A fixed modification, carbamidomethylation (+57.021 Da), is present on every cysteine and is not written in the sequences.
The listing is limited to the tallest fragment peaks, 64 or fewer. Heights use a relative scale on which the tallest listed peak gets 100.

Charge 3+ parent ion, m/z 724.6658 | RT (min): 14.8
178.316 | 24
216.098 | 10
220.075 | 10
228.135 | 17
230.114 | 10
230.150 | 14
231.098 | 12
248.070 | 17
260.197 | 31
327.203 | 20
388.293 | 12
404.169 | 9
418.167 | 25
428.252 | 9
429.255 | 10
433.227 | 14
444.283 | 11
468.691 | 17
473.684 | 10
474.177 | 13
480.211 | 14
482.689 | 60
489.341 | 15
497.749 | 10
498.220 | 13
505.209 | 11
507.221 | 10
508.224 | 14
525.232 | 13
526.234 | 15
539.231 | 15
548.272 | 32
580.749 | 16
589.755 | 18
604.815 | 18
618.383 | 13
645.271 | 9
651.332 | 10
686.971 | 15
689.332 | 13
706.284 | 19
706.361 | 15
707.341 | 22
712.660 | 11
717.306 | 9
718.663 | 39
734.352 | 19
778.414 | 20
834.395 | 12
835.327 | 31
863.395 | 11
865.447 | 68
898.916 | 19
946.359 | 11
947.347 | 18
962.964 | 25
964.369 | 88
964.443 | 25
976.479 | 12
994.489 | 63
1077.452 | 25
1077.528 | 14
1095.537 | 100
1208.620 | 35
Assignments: y2 +KL (260.197), y3 +K (388.293), y4 +T (489.341), y5 +E (618.383), y6 +C (778.414), y7 +S (865.447), y7²⁺ (433.227), y8 +E (994.489), y8²⁺ (497.749), y9 +T (1095.537), y9²⁺ (548.272), y10 +L (1208.620), y10²⁺ (604.815), y14²⁺ (834.395), y15²⁺ +E (898.916), y16²⁺ +K (962.964), b2 +CS (248.070), b4 +KE (505.209), b6 +SN (706.284), b7 +E (835.327), b7²⁺ (418.167), b8 +E (964.369), b8²⁺ (482.689), b9 +L (1077.452), b9²⁺ (539.231), b10²⁺ +T (589.755), y8-H2O (976.479), y9-H2O (1077.528), b8-H2O (946.359), b8-NH3 (947.347), b8-H2O²⁺ (473.684), b8-NH3²⁺ (474.177), b10-H2O²⁺ (580.749), b11-H2O²⁺ (645.271), a2 (220.075), parent-H2O³⁺ (718.663), int TK (230.150), int TE (231.098)
Putative peptide: CSKESNEELTESCETKKL (confidence 99%)
Molecular formula: C86H146N24O37S2
Monoisotopic mass: 2170.9722 Da
Cleavages seen: 14 of 17
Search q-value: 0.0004
Source protein: Kininogen-1 (KNG1, P01042)
Location: 328-345
Peptide ends: one end was not made by the enzyme
Order not shown by the fragments: C1-S2, S5-N6, K17-L18

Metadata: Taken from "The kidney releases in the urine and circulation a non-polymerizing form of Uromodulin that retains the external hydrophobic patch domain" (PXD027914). Species sampled: Homo sapiens. Immunoprecipitation with anti-THP+EHP antibody; urea denaturation, TCEP reduction, chloroacetamide alkylation, PNGase F deglycosylation, trypsin/LysC or chymotrypsin digestion, C18 cleanup; Orbitrap Fusion Lumos (CID or EThcD) or Exploris 480 with FAIMS. Sample conditions: method: Orbitrap Fusion Lumos, chymotrypsin digest, EThcD. Proteins were proteolysed with chymotrypsin. Ions fragmented via HCD.